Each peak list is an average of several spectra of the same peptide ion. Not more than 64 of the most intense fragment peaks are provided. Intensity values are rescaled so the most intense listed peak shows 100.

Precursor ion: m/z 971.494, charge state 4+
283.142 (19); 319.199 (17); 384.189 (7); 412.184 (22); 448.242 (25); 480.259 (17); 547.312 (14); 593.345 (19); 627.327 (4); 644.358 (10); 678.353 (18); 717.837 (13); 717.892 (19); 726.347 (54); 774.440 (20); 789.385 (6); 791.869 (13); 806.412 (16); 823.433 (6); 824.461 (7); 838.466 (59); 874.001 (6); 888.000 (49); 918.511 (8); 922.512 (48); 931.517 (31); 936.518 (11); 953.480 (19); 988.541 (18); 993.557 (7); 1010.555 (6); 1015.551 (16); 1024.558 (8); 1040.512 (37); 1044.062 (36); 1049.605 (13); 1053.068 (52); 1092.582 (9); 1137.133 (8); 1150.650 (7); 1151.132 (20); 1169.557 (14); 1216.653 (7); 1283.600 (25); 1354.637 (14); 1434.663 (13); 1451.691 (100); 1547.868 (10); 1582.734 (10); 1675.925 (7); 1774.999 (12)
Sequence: TLQHIETLITHFLQVSWGPVMPANESFQMVEATK
Posterior probability: 0.99
Modified residues: none | Chemical formula: C176H272N44O51S2 | Calculated monoisotopic mass: 3881.9485 Da | Intensity explained: 94% | Residues whose order the peaks leave open: T1-H4, E6-T7, P19-V20, A32-K34
Annotation: 319.199: y3, 448.242: y4, 547.312: y5, 678.353: y6, 806.412: y7, 953.480: y8, 1040.512: y9, 1169.557: y10, 1283.600: y11, 1354.637: y12, 1451.691: y13, 726.347: y13^2, 1582.734: y14, 791.869: y14^2, 480.259: b4, 593.345: b5, 823.433: b7, 936.518: b8, 1049.605: b9, 1150.650: b10, 644.358: b11^2, 717.892: b12^2, 1547.868: b13, 774.440: b13^2, 1675.925: b14, 838.466: b14^2, 1774.999: b15, 888.000: b15^2, 931.517: b16^2, 1024.558: b17^2, 1053.068: b18^2, 1151.132: b20^2, 1216.653: b21^2, 789.385: y7-NH3, 1434.663: y13-NH3, 717.837: y13-NH3^2, 918.511: b8-H2O, 922.512: b16-H2O^2, 1015.551: b17-H2O^2, 1044.062: b18-H2O^2, 1092.582: b19-H2O^2, 283.142: internal PAN, 412.184: internal PANE

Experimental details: This one is from Escherichia coli. Fragmentation method: HCD.